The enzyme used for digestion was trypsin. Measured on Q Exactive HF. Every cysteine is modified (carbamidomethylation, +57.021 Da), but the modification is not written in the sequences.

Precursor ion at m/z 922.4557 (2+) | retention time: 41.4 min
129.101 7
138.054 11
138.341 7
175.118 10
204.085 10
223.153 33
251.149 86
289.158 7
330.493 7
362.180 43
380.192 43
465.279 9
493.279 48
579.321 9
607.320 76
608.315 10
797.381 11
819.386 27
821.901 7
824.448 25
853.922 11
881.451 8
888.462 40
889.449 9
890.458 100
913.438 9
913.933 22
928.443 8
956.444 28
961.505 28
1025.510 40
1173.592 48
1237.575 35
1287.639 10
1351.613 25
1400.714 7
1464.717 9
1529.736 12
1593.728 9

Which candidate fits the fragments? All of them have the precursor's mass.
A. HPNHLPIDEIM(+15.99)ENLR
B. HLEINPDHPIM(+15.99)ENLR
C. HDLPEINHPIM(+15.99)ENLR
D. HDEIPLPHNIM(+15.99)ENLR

HLEINPDHPIM(+15.99)ENLR (B).

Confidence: 0.99
Peak identities:
890.458	p-CH4SO++
251.149	b2+
607.320	b5+
1173.592	y10-CH4SO+
493.279	b4+
362.180	b3-H2O+
380.192	b3+
888.462	y7+
1025.510	y8+
1237.575	y10+
223.153	a2+
956.444	b8+
819.386	b7+
1351.613	y11+
913.933	p-NH3++
797.381	y13++
853.922	y14++
175.118	y1+
1287.639	y11-CH4SO+
1593.728	y13+
913.438	p-H2O++
465.279	a4+
579.321	a5+
1464.717	y12+
1400.714	y12-CH4SO+